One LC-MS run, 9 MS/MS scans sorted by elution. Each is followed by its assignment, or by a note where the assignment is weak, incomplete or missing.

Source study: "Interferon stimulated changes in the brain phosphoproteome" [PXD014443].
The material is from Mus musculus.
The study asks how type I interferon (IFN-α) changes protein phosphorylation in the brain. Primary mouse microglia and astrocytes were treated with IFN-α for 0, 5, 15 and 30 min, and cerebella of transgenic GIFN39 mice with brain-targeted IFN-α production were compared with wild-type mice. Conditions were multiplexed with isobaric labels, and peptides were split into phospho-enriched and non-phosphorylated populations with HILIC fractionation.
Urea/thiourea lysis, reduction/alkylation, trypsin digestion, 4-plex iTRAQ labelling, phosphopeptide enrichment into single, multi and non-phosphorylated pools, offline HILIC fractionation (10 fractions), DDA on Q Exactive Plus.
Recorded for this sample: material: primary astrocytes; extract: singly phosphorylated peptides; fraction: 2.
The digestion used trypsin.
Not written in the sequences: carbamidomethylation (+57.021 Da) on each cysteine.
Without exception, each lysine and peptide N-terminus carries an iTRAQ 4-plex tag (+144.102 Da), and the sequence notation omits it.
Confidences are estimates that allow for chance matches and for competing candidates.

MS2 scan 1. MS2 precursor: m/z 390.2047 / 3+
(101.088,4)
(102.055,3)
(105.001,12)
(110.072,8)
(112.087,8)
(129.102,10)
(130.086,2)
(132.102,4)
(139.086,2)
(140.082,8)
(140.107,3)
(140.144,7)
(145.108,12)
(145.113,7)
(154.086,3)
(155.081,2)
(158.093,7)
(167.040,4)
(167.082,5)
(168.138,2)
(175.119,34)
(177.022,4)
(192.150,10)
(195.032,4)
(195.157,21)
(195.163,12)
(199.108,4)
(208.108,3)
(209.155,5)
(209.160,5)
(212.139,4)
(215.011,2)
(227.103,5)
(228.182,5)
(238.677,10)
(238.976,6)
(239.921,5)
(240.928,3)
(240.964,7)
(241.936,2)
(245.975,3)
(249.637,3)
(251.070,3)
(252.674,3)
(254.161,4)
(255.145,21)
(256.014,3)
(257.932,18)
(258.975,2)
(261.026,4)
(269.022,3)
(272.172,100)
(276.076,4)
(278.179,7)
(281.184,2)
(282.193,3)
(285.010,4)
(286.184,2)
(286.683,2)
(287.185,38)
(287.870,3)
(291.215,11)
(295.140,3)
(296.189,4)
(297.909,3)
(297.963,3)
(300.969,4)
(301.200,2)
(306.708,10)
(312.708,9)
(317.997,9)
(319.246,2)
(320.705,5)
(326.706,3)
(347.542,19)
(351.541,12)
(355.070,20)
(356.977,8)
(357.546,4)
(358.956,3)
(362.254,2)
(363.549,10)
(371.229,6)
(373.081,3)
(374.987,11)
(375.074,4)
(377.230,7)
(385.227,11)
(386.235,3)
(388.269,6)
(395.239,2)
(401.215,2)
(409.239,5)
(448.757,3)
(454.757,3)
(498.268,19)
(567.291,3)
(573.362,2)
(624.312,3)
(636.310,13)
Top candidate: KSS(ph)PEPR
Assignment confidence: 0.98
Competing matches: none
Matched peaks: 102.055 is imm E, 112.087 is imm R-NH3, 145.108 is tag ion, 158.093 is y1-NH3, 175.119 is y1, 209.155 is b1²⁺, 249.637 is y4²⁺, 252.674 is b2²⁺, 254.161 is y2-H2O, 255.145 is y2-NH3, 272.172 is y2, 287.185 is b3-H3PO4²⁺, 357.546 is precursor-H3PO4³⁺, 401.215 is y3, 448.757 is b6-H3PO4²⁺, 498.268 is y4, 567.291 is y5-H3PO4, 573.362 is b3-H3PO4

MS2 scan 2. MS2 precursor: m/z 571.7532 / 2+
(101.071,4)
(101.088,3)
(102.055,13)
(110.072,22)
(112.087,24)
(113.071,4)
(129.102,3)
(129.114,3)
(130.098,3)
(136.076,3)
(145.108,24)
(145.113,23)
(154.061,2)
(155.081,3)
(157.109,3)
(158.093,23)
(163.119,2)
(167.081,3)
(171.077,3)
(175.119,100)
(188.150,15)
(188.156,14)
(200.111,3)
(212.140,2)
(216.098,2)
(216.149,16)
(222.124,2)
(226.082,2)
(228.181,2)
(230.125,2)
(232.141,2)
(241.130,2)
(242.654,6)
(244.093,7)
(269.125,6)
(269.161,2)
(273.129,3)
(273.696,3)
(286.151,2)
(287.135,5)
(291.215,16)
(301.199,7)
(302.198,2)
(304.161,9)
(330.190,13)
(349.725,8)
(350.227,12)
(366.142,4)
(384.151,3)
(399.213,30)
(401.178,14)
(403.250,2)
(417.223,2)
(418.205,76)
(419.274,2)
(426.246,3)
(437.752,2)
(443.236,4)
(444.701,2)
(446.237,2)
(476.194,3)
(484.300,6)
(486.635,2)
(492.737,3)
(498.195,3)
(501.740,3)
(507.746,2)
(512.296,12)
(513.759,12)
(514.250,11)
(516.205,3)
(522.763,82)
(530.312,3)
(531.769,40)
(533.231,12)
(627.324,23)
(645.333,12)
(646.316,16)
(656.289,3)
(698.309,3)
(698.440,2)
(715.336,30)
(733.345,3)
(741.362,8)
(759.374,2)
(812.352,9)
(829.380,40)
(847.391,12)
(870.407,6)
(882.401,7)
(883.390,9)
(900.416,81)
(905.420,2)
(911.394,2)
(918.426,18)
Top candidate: ANS(ph)LDNER
Assignment confidence: 0.99
Competing matches: none
Matched peaks: 102.055 is imm E, 112.087 is imm R-NH3, 129.114 is imm R, 145.108 is tag ion, 157.109 is y1-H2O, 158.093 is y1-NH3, 175.119 is y1, 188.150 is a1, 216.098 is internal NE-CO, 216.149 is b1, 226.082 is internal NE-H2O, 244.093 is internal NE, 286.151 is y2-H2O, 287.135 is y2-NH3, 302.198 is a2, 304.161 is y2, 330.190 is b2, 399.213 is b3-H3PO4, 401.178 is y3-NH3, 418.205 is y3, 512.296 is b4-H3PO4, 516.205 is y4-NH3, 522.763 is precursor-H3PO4²⁺, 533.231 is y4, 627.324 is b5-H3PO4, 646.316 is y5, 715.336 is y6-H3PO4, 741.362 is b6-H3PO4, 829.380 is y7-H3PO4, 870.407 is b7-H3PO4

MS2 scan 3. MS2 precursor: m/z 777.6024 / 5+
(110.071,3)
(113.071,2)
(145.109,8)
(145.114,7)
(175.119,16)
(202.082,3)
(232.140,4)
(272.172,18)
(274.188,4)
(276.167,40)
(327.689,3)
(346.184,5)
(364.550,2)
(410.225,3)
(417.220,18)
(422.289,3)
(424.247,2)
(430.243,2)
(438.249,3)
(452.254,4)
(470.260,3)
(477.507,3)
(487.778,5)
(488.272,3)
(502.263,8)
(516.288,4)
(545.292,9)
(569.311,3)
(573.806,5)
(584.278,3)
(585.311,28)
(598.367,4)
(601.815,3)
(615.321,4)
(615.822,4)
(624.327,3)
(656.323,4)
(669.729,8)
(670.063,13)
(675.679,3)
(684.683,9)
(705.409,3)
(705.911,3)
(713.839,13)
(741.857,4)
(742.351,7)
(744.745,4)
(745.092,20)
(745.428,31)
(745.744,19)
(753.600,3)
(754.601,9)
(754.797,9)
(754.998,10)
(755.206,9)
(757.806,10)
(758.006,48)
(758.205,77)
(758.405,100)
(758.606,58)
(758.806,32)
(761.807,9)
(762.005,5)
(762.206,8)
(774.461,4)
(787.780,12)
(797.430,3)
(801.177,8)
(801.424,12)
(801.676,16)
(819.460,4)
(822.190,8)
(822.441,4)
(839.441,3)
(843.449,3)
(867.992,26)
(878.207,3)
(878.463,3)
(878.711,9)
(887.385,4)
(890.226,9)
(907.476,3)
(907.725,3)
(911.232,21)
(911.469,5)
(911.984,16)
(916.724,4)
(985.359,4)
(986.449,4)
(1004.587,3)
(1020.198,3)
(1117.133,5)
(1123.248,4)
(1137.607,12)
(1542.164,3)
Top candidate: SNAVS(ph)PTRNEENGAPEKPVEKPHEKPETR
Assignment confidence: 0.98
Competing matches: none
Matched peaks: 110.071 is imm H, 145.109 is tag ion, 175.119 is y1, 232.140 is b1, 276.167 is y2, 346.184 is b2, 417.220 is b3, 452.254 is y6²⁺, 470.260 is b8-H3PO4²⁺, 502.263 is y4, 516.288 is b4, 569.311 is y8²⁺, 585.311 is b5-H3PO4, 598.367 is internal EKPV, 656.323 is b11-H3PO4²⁺, 669.729 is y13³⁺, 670.063 is y13³⁺ iso1, 705.409 is y9²⁺, 705.911 is y9²⁺ iso1, 741.857 is b13-H3PO4²⁺, 745.092 is y15³⁺, 745.428 is y15³⁺ iso1, 758.006 is precursor-H3PO4⁵⁺, 758.205 is precursor-H3PO4⁵⁺ iso1, 758.405 is precursor-H3PO4⁵⁺ iso2, 758.606 is precursor-H3PO4⁵⁺ iso3, 774.461 is y5, 787.780 is y17³⁺, 819.460 is y11²⁺, 867.992 is y12²⁺, 1117.133 is y15²⁺, 1137.607 is y8

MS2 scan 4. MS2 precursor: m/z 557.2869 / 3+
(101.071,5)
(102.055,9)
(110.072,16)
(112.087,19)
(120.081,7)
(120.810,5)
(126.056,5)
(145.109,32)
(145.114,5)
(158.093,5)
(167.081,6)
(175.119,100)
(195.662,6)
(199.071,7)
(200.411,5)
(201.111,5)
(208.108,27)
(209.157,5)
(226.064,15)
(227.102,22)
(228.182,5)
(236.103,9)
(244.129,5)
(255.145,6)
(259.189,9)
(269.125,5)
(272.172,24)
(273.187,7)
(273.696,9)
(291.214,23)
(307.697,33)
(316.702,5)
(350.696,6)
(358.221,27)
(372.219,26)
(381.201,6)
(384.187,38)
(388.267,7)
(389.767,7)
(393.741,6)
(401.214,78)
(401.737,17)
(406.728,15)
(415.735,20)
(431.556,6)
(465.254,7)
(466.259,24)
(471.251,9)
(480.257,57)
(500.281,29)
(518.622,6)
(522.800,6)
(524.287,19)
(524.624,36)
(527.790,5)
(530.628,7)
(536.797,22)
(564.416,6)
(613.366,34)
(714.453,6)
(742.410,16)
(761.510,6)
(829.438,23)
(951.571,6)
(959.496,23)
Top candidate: KQS(ph)ESEIVPER
Assignment confidence: 0.98
Competing matches: none
Matched peaks: 101.071 is imm Q, 102.055 is imm E, 112.087 is imm R-NH3, 145.109 is tag ion, 158.093 is y1-NH3, 175.119 is y1, 201.111 is y3²⁺, 209.157 is b1²⁺, 227.102 is internal PE, 273.187 is b2²⁺, 307.697 is b3-H3PO4²⁺, 372.219 is b4-H3PO4²⁺, 384.187 is y3-NH3, 401.214 is y3, 415.735 is b5-H3PO4²⁺, 480.257 is b6-H3PO4²⁺, 500.281 is y4, 524.624 is precursor-H3PO4³⁺, 536.797 is b7-H3PO4²⁺, 613.366 is y5, 742.410 is y6, 829.438 is y7, 959.496 is b6-H3PO4

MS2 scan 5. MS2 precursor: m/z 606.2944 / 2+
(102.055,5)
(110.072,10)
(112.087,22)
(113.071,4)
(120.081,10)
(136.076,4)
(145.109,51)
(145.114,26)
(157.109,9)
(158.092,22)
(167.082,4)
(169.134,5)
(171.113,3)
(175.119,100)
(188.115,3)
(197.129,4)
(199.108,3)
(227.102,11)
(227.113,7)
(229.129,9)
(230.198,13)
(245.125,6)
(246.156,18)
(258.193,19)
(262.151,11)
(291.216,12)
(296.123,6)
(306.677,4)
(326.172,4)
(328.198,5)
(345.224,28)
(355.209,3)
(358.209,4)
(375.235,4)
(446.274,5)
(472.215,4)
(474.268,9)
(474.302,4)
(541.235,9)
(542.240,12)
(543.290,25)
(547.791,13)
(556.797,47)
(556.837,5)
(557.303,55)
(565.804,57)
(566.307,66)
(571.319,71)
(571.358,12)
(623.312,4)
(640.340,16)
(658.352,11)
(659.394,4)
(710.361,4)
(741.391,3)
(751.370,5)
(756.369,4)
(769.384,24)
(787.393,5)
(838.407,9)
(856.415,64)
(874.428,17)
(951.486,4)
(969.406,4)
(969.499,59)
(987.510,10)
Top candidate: IS(ph)ESPEVAR
Assignment confidence: 0.65
Competing matches: ISES(ph)PEVAR - 0.35
Same sequence; the site is what is uncertain.
Matched peaks (first sequence): 102.055 is imm E, 112.087 is imm R-NH3, 145.109 is tag ion, 157.109 is y1-H2O, 158.092 is y1-NH3, 171.113 is internal VA, 175.119 is y1, 199.108 is internal PE-CO, 227.102 is internal PE, 229.129 is y2-NH3, 230.198 is a1, 246.156 is y2, 258.193 is b1, 326.172 is internal PEV, 328.198 is y3-NH3, 345.224 is y3, 474.268 is y4, 543.290 is b4-H3PO4, 557.303 is precursor-H3PO4²⁺, 571.319 is y5, 640.340 is b5-H3PO4, 658.352 is y6, 769.384 is b6-H3PO4, 787.393 is y7, 856.415 is y8-H3PO4

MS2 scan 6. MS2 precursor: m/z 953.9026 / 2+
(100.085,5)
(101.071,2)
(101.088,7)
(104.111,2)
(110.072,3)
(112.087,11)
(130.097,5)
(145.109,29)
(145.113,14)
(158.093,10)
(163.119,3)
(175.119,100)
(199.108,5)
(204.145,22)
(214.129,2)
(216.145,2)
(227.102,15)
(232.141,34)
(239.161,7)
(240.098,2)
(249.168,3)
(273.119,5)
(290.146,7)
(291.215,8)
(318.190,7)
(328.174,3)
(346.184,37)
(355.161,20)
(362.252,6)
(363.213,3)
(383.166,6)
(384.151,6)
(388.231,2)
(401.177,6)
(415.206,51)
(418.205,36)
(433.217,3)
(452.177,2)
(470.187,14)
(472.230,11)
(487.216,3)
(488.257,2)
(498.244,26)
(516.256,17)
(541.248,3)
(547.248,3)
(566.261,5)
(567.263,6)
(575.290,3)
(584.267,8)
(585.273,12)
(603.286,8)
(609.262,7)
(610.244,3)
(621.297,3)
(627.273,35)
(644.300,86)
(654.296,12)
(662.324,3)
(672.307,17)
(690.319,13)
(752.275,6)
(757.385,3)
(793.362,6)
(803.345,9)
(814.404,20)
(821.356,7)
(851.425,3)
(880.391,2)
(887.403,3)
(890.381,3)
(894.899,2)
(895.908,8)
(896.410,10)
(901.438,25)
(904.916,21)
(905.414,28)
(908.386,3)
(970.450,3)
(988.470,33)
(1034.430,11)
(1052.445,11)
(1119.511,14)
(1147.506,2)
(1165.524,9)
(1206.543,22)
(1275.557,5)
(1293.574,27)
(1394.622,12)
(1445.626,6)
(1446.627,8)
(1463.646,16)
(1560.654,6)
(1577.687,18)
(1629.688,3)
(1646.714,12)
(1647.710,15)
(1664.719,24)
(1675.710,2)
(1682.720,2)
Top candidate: SNS(ph)TSSMSSGLPEQDR
Assignment confidence: 0.85
Competing matches: SNST(ph)SSMSSGLPEQDR - 0.10
Same sequence; the site is what is uncertain.
Matched peaks (first sequence): 101.071 is imm Q, 112.087 is imm R-NH3, 145.109 is tag ion, 158.093 is y1-NH3, 175.119 is y1, 199.108 is internal PE-CO, 204.145 is a1, 227.102 is internal PE, 232.141 is b1, 273.119 is y2-NH3, 290.146 is y2, 318.190 is a2, 328.174 is b2-H2O, 346.184 is b2, 355.161 is internal PEQ, 401.177 is y3-NH3, 415.206 is b3-H3PO4, 418.205 is y3, 470.187 is internal PEQD, 516.256 is b4-H3PO4, 547.248 is y4, 603.286 is b5-H3PO4, 627.273 is y5-NH3, 644.300 is y5, 690.319 is b6-H3PO4, 757.385 is y6, 814.404 is y7, 821.356 is b7-H3PO4, 901.438 is y8, 904.916 is precursor-H3PO4²⁺, 905.414 is precursor-H3PO4²⁺ iso1, 908.386 is b8-H3PO4, 988.470 is y9, 1052.445 is b10-H3PO4, 1119.511 is y10, 1165.524 is b11-H3PO4, 1206.543 is y11, 1275.557 is y12-H2O, 1293.574 is y12, 1394.622 is y13, 1463.646 is y14-H3PO4, 1577.687 is y15-H3PO4

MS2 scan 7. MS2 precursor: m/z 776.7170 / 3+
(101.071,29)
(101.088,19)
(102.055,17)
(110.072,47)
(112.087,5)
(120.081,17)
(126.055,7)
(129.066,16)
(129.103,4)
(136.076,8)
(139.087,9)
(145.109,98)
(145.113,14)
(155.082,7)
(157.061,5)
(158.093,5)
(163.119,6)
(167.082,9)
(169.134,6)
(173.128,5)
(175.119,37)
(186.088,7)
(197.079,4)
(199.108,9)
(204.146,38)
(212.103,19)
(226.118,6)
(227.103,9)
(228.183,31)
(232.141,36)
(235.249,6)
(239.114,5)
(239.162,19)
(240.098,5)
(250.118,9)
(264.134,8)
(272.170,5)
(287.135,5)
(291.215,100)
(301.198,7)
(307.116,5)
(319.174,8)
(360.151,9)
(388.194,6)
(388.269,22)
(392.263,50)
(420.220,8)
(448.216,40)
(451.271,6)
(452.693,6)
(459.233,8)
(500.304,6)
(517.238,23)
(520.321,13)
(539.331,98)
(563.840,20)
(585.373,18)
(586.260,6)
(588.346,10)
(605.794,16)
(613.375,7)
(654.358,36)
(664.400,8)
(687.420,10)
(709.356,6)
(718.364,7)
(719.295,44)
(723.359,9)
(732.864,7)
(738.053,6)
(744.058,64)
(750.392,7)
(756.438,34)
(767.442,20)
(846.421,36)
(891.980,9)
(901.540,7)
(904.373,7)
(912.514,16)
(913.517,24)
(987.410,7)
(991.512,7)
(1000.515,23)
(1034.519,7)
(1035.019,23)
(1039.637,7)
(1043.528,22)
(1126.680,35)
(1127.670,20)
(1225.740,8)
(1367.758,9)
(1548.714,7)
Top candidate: SSES(ph)SDGQTVSKLDFTK
Assignment confidence: 0.50
Competing matches: SSESS(ph)DGQTVSKLDFTK - 0.50
Same sequence; the site is what is uncertain.
Matched peaks (first sequence): 101.071 is imm Q, 102.055 is imm E, 120.081 is imm F, 145.109 is tag ion, 158.093 is internal GQ-CO, 186.088 is internal GQ, 204.146 is a1, 232.141 is b1, 287.135 is internal GQT, 291.215 is y1, 319.174 is b2, 392.263 is y2, 420.220 is a3, 448.216 is b3, 517.238 is b4-H3PO4, 520.321 is y6²⁺, 539.331 is y3, 563.840 is y7²⁺, 588.346 is internal SKLD, 613.375 is y8²⁺, 654.358 is y4, 719.295 is b6-H3PO4, 744.058 is precursor-H3PO4³⁺, 756.438 is y11²⁺, 767.442 is y5, 846.421 is b14-H3PO4²⁺, 891.980 is y14-H3PO4²⁺, 904.373 is b8-H3PO4, 1039.637 is y6, 1126.680 is y7, 1225.740 is y8

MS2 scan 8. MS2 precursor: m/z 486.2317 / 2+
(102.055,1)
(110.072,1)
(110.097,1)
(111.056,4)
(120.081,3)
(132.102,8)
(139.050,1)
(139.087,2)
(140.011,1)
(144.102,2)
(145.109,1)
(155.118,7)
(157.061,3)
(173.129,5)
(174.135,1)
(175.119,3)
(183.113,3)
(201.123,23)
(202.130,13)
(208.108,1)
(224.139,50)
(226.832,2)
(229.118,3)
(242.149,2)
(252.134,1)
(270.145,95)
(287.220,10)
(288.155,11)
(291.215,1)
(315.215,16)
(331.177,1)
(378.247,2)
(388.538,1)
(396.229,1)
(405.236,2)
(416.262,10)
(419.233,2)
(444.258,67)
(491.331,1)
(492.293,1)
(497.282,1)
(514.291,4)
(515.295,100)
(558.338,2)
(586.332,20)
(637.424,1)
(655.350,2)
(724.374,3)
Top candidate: GLEAASS(ph)L
Assignment confidence: 0.80
Competing matches: GLEAAS(ph)SL - 0.20
Same sequence; the site is what is uncertain.
Matched peaks (first sequence): 102.055 is imm E, 132.102 is y1, 145.109 is tag ion, 174.135 is a1, 201.123 is y2-H3PO4, 202.130 is b1, 287.220 is a2, 288.155 is y3-H3PO4, 315.215 is b2, 416.262 is a3, 444.258 is b3, 497.282 is b4-H2O, 515.295 is b4, 558.338 is a5, 586.332 is b5, 655.350 is b6-H2O

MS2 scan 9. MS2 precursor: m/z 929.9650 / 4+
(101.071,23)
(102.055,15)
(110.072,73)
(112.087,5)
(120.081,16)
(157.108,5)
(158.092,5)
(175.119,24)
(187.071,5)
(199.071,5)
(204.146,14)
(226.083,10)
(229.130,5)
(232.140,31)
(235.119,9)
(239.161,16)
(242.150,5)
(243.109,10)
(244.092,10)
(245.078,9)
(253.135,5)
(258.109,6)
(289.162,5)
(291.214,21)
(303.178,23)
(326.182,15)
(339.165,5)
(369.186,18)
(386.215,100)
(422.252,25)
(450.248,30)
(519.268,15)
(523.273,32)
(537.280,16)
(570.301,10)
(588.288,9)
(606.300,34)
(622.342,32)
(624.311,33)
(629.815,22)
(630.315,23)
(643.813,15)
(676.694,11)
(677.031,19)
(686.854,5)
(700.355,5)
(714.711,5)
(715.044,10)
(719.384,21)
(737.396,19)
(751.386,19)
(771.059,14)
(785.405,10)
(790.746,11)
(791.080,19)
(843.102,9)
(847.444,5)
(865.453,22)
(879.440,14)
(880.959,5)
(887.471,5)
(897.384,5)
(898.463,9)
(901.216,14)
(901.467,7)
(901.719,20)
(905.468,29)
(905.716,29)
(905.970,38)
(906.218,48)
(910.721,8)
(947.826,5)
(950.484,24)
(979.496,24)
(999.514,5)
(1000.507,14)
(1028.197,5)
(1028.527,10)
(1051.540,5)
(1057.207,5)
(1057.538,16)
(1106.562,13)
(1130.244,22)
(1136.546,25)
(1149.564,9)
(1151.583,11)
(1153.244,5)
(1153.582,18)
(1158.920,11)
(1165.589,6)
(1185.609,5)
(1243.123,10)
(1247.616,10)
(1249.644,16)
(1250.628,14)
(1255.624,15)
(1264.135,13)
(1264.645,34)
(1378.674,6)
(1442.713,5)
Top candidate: SAFSSLQNIPESLRRQS(ph)NVELGEAQEVHPGGR
Assignment confidence: 0.50
Competing matches: SAFSSLQNIPES(ph)LRRQSNVELGEAQEVHPGGR - 0.50
Same sequence; the site is what is uncertain.
Matched peaks (first sequence): 101.071 is imm Q, 102.055 is imm E, 110.072 is imm H, 112.087 is imm R-NH3, 120.081 is imm F, 157.108 is y1-H2O, 158.092 is y1-NH3, 175.119 is y1, 187.071 is internal GE, 204.146 is a1, 232.140 is b1, 235.119 is internal HP, 242.150 is internal LQ, 243.109 is internal QN, 258.109 is internal QE, 289.162 is y3, 303.178 is b2, 369.186 is y4-NH3, 386.215 is y4, 422.252 is a3, 450.248 is b3, 519.268 is b4-H2O, 523.273 is y5, 537.280 is b4, 606.300 is b5-H2O, 622.342 is y6, 624.311 is b5, 719.384 is b6-H2O, 737.396 is b6, 751.386 is y7, 847.444 is b7-H2O, 865.453 is b7, 879.440 is y8, 905.468 is precursor-H3PO4⁴⁺, 905.716 is precursor-H3PO4⁴⁺ iso1, 905.970 is precursor-H3PO4⁴⁺ iso2, 906.218 is precursor-H3PO4⁴⁺ iso3, 950.484 is y9, 979.496 is b8, 1136.546 is y11, 1185.609 is b20-H3PO4²⁺, 1264.135 is y23-H3PO4²⁺, 1264.645 is y23-H3PO4²⁺ iso1, 1378.674 is y13